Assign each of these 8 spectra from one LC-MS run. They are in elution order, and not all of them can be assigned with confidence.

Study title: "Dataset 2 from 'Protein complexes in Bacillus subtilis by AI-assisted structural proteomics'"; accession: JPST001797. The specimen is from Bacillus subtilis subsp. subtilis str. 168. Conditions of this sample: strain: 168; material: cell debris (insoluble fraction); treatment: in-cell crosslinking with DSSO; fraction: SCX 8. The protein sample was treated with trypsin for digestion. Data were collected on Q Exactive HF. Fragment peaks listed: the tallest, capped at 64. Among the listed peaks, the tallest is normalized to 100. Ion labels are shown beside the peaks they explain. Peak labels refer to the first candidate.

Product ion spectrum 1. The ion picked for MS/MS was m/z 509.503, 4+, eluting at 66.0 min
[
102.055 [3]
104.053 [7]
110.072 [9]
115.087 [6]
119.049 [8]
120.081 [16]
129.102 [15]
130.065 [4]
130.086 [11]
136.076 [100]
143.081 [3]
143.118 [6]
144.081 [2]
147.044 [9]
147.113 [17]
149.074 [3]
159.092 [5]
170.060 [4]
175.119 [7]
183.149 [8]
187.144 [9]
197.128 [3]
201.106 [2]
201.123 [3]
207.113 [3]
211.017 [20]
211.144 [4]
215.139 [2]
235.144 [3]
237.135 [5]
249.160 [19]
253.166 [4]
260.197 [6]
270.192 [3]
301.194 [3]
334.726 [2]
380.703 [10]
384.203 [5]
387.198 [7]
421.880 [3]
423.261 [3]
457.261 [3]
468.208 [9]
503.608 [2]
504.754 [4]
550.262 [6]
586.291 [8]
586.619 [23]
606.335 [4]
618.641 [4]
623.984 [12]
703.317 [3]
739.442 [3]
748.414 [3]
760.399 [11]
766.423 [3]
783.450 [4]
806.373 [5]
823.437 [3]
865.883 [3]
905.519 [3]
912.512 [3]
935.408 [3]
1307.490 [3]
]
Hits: none found

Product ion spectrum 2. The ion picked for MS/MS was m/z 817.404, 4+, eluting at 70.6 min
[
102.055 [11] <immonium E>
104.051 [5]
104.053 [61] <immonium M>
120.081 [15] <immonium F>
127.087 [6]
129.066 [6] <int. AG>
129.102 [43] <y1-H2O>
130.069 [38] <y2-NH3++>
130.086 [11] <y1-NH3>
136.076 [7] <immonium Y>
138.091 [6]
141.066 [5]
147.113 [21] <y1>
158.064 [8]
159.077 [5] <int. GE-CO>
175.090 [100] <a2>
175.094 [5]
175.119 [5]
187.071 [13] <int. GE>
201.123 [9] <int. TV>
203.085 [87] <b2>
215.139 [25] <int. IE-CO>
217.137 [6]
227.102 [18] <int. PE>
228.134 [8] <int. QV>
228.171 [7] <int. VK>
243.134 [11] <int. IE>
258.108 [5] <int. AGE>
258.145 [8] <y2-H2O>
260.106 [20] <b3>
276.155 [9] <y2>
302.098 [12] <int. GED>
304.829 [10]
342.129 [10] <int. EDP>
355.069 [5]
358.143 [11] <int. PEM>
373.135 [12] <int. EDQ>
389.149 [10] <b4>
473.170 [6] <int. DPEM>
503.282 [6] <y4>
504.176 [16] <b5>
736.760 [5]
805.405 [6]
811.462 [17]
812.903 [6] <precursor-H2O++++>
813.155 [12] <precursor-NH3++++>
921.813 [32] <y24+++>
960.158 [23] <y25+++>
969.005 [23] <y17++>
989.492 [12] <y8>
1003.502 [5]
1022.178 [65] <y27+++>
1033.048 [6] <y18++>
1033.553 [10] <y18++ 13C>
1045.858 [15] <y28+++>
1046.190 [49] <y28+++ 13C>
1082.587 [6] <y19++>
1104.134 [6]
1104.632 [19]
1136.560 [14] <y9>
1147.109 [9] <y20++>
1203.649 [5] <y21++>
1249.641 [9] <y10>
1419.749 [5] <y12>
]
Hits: {"MAGEDPEMIEVKPGYTVGLLFNKEDQVEK": "high"}

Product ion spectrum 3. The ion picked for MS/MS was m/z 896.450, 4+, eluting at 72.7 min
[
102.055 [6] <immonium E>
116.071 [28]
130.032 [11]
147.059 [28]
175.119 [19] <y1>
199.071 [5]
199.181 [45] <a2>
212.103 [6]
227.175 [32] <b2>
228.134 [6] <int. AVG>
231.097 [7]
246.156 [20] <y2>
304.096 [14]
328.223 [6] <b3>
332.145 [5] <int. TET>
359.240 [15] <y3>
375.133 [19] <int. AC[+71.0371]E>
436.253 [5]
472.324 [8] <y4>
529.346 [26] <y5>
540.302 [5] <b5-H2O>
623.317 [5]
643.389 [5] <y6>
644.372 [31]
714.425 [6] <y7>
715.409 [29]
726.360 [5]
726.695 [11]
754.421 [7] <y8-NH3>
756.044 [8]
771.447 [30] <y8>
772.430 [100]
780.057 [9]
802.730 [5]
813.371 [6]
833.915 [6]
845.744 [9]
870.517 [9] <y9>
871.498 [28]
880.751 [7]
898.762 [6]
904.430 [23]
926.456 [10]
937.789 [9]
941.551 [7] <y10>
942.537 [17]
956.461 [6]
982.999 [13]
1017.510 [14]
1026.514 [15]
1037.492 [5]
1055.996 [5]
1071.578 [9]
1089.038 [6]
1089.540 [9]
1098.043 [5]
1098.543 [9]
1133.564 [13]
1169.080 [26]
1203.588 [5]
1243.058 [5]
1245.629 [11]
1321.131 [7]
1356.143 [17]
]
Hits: {"ILTETPGTYHHSVM[+15.9949]VANLSEAAC[+71.0371]EAVGANGLLAR": "fairly high"}

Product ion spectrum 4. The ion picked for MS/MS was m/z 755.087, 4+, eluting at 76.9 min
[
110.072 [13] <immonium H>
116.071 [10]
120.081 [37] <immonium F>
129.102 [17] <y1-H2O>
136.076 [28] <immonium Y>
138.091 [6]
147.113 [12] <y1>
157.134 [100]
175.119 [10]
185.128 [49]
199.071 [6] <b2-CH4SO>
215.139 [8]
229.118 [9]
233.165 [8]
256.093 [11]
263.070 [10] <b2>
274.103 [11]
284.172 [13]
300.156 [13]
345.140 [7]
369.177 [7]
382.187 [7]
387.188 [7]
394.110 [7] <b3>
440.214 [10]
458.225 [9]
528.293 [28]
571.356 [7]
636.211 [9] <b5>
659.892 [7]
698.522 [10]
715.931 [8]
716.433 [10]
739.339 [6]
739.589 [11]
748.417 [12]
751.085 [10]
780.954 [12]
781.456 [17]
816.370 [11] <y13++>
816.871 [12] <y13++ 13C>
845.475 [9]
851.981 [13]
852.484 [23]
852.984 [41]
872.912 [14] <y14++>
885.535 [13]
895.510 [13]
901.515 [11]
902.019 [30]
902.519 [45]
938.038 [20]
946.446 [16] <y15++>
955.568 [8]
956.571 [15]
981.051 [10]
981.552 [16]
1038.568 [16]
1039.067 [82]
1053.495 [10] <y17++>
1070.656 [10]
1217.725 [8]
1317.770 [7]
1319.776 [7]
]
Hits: {"M[+15.9949]DMNQYLDVFIDESKEHLQTC[+71.0371]NEK": "medium", "MDM[+15.9949]NQYLDVFIDESKEHLQTC[+71.0371]NEK": "very low"}
These differ only in where the modification sits.

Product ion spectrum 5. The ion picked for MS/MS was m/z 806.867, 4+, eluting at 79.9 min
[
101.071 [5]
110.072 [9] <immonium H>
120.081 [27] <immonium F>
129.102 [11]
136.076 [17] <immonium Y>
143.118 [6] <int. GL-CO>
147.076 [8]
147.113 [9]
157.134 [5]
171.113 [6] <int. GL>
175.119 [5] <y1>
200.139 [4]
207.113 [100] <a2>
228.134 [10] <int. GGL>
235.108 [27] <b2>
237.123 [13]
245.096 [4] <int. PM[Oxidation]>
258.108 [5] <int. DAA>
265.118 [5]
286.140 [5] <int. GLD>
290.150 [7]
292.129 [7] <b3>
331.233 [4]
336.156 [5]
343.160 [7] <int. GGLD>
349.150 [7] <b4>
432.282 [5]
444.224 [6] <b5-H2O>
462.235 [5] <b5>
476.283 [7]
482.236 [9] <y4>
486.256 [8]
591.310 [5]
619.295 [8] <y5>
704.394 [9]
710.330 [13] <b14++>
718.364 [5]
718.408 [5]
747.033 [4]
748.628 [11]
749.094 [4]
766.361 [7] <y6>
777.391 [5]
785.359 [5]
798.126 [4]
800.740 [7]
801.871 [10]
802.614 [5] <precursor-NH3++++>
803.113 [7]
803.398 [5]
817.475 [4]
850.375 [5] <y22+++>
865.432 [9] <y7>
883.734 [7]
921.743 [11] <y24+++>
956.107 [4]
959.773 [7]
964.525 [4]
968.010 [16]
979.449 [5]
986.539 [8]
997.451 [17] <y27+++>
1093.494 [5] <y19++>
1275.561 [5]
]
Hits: {"SFGGLDVESFGVSHDAAEPM[Oxidation]FYVFHYSGR": "fairly high"}

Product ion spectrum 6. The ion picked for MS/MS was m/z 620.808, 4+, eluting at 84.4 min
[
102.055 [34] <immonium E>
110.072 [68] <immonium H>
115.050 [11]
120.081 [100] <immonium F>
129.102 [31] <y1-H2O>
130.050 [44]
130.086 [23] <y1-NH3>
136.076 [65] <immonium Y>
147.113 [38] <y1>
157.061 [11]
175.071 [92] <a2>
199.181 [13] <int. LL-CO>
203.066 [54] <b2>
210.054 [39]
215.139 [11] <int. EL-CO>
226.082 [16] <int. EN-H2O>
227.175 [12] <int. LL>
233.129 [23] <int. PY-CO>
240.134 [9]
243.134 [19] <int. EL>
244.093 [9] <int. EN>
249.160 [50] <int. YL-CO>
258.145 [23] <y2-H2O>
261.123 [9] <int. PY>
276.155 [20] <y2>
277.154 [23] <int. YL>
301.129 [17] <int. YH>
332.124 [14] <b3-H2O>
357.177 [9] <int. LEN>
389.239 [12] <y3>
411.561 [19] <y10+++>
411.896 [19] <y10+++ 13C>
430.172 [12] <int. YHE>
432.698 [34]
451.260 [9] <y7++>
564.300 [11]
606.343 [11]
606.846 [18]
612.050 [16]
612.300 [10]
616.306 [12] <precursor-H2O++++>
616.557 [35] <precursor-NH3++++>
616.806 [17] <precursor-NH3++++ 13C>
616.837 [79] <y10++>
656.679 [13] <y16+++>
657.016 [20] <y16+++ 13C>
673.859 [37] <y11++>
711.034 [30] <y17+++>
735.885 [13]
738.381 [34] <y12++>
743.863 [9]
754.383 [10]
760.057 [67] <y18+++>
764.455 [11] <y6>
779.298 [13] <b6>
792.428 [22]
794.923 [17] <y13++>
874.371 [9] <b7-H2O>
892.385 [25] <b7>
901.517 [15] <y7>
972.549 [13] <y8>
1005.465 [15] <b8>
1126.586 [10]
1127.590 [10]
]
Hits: {"DSFYHELLENPYAHYLVIEK": "high"}

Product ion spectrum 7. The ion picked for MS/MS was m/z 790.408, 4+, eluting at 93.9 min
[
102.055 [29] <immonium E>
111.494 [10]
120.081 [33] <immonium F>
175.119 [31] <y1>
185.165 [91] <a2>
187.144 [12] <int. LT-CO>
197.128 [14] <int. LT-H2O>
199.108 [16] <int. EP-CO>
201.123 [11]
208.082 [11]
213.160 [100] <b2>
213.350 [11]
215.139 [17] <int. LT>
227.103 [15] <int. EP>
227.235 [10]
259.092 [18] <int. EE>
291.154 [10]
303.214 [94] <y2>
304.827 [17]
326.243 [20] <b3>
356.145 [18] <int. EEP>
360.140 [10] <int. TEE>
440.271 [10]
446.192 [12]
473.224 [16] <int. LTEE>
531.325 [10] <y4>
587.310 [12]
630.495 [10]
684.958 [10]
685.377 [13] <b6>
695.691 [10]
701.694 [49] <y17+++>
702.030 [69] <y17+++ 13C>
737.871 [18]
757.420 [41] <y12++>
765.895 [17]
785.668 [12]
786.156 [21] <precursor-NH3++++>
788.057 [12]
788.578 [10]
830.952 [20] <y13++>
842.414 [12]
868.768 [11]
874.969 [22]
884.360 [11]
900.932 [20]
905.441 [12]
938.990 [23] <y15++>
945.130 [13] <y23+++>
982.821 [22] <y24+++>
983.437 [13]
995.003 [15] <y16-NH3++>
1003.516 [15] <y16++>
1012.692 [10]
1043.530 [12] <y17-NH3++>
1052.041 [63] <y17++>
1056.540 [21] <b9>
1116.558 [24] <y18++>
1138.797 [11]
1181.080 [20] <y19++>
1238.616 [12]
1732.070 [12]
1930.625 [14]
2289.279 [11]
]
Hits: {"VLLTEEIEEPEESFLELLNREDLDKR": "high"}

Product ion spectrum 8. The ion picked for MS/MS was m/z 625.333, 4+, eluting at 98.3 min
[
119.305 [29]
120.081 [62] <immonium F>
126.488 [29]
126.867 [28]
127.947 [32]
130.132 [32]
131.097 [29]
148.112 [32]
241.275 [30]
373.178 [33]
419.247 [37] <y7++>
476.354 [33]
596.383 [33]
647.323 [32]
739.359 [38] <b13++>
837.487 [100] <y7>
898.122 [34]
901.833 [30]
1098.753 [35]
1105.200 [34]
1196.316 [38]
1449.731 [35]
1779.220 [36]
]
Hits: {"IVWHFDDPLADPAAIPLYFVAK": "low"}